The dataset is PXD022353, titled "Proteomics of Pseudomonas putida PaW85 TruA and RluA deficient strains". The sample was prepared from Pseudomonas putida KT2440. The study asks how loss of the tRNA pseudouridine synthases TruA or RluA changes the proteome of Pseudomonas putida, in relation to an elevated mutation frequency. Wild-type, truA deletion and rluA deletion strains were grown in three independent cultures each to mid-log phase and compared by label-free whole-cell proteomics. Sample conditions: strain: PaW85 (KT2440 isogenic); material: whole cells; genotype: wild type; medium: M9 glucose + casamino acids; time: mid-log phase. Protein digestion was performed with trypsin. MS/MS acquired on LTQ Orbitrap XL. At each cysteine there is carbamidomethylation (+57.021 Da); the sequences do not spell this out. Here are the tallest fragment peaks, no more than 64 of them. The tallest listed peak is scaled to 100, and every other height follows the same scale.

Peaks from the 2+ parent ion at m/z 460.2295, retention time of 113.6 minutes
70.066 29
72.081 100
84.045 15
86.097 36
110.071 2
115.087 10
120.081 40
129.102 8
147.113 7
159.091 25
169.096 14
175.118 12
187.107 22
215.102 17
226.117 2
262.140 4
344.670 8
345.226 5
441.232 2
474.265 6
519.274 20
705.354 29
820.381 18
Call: VDWGSLDK (near certain, 99%)
Mods: none; Chemical formula: C41H62N10O14; Monoisotopic mass: 918.4447 Da; Mass error: -0.3 ppm; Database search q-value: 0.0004; Protein's organism: Pseudomonas putida; Neutral mass: 918.444 Da; Order taken from the database: G4-L6
Labelled peaks: y1 +K (147.11), y2 +D (262.14), y5 +GSL (519.27), y6 +W (705.35), y7 +D (820.38), b2 +VD (215.10), y1-H2O (129.10), y6-NH3^2+ (344.67), a2 (187.11), immonium V (72.08), immonium L/I (86.10), immonium W (159.09)